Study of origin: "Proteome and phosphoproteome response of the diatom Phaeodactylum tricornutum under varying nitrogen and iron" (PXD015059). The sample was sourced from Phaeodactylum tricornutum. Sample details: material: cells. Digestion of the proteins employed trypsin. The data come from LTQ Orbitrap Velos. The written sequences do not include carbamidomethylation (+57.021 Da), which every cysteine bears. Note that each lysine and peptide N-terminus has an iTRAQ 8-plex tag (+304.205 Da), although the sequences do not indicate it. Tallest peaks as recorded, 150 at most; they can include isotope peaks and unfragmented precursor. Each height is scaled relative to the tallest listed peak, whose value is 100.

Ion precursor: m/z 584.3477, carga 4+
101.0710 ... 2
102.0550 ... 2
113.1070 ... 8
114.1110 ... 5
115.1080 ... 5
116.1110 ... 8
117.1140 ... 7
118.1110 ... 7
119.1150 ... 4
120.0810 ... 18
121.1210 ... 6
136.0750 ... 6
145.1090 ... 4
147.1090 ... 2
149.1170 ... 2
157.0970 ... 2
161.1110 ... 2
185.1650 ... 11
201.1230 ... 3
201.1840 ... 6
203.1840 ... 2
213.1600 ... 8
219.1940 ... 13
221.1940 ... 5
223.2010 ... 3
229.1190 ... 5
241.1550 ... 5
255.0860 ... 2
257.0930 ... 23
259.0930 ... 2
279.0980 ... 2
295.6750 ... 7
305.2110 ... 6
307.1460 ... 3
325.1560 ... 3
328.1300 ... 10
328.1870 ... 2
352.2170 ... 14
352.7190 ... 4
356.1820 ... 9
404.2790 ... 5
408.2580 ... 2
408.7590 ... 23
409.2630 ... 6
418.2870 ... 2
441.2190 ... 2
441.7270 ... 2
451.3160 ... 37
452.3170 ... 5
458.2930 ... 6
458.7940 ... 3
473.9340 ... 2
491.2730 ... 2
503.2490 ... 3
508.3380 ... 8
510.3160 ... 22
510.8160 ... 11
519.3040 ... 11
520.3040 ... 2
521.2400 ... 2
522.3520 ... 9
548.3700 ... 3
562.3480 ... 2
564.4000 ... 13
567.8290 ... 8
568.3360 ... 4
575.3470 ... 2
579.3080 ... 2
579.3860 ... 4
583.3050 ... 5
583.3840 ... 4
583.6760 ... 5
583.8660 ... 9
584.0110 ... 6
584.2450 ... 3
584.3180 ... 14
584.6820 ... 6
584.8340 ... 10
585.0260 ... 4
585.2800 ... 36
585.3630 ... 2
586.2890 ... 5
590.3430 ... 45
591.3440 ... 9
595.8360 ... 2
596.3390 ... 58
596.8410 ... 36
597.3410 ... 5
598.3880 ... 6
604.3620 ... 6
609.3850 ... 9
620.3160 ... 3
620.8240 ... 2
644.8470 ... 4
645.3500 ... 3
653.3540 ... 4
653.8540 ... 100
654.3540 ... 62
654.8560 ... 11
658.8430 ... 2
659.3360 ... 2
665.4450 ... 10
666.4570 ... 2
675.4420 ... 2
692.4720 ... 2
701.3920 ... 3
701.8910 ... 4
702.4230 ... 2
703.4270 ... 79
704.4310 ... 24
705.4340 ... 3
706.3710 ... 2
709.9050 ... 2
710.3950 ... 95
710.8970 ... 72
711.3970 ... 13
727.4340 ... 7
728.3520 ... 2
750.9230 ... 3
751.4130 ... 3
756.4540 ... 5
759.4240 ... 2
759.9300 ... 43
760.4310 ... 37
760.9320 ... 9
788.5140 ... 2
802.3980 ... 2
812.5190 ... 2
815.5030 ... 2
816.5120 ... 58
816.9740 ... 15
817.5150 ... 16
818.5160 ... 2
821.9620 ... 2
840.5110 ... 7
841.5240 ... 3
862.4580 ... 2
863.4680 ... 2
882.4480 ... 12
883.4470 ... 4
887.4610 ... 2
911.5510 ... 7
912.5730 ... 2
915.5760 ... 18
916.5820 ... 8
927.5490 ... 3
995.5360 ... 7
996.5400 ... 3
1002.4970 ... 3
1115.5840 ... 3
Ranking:
  VDAILVLDGDGNRLAGK (very high, 99%)
Theoretical neutral mass: 2333.3528 Da
Explained intensity: 67%
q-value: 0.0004
Organism: Phaeodactylum tricornutum
Measured neutral mass: 2333.362 Da
Residues whose order the peaks leave open: G11-R13, L14-A15
Ions assigned: 653.85 -> y10²⁺; 710.40 -> y11²⁺; 703.43 -> b4; 710.90 -> y11²⁺ iso1; 654.35 -> y10²⁺ iso1; 816.51 -> b5; 596.34 -> y9²⁺; 590.34 -> b3; 759.93 -> y12²⁺; 760.43 -> y12²⁺ iso1; 451.32 -> y1; 596.84 -> y9²⁺ iso1; 704.43 -> b4 iso1; 510.32 -> y7²⁺; 915.58 -> b6; 817.52 -> b5 iso1; 711.40 -> y11²⁺ iso2; 185.17 -> internal LV-CO; 519.30 -> b2; 654.86 -> y10²⁺ iso2; 510.82 -> y7²⁺ iso1; 591.34 -> b3 iso1; 760.93 -> y12²⁺ iso2; 916.58 -> b6 iso1; 508.34 -> y2; 113.11 -> reporter ion; 567.83 -> y8²⁺; 116.11 -> reporter ion; 213.16 -> internal LV; 118.11 -> reporter ion; 117.11 -> reporter ion; 121.12 -> reporter ion; 305.21 -> cleaved tag; 114.11 -> reporter ion; 115.11 -> reporter ion; 229.12 -> internal LD; 597.34 -> y9²⁺ iso2; 404.28 -> b1; 452.32 -> y1 iso1; 568.34 -> y8²⁺ iso1; 119.12 -> reporter ion; 701.89 -> y11-H2O²⁺ iso1; 644.85 -> y10-H2O²⁺; 201.12 -> internal LD-CO; 701.39 -> y11-H2O²⁺; 751.41 -> y12-NH3²⁺; 645.35 -> y10-H2O²⁺ iso1; 705.43 -> b4 iso2; 750.92 -> y12-H2O²⁺; 520.30 -> b2 iso1; 821.96 -> b13²⁺; 328.19 -> internal VLD; 818.52 -> b5 iso2; 473.93 -> y11³⁺; 788.51 -> a5; 562.35 -> a3